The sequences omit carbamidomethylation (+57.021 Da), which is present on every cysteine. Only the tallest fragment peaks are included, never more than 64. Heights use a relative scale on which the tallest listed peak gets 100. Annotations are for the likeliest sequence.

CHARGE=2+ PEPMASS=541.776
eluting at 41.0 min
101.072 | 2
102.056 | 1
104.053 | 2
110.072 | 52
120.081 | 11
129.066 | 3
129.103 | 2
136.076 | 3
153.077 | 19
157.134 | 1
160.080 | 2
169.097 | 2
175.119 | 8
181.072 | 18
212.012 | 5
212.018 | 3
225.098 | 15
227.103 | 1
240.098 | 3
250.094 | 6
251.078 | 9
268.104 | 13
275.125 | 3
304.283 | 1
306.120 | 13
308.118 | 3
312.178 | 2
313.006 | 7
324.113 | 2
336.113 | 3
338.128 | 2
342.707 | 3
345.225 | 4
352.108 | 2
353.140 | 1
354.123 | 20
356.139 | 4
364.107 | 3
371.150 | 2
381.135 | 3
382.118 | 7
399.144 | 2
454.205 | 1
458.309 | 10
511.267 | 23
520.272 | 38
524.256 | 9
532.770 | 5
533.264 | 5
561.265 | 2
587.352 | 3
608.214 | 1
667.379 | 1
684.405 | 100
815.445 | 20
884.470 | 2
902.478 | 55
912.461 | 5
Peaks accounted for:
175.12: y1
345.23: y3
458.31: y4
587.35: y5
684.41: y6
342.71: y6++
815.45: y7
902.48: y8
181.07: b1
268.10: b2
399.14: b3
667.38: y6-NH3
884.47: y8-H2O
250.09: b2-H2O
381.14: b3-H2O
153.08: a1
371.15: a3
532.77: prec-H2O++
533.26: prec-NH3++
227.10: internal PE
102.06: imm E
104.05: imm M
110.07: imm H
Peptide: [Carbamyl]-HSMPELGLR, 99%
Backbone bonds with an ion: 7 of 8

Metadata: Species sampled: Homo sapiens. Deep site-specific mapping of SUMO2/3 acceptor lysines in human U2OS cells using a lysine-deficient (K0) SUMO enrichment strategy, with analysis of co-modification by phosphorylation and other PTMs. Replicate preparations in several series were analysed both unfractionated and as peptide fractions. Sample details: strain: U2OS; material: cells; method: Q Exactive HF; fraction: F4. Cleavage enzyme: trypsin. Fragmentation | HCD.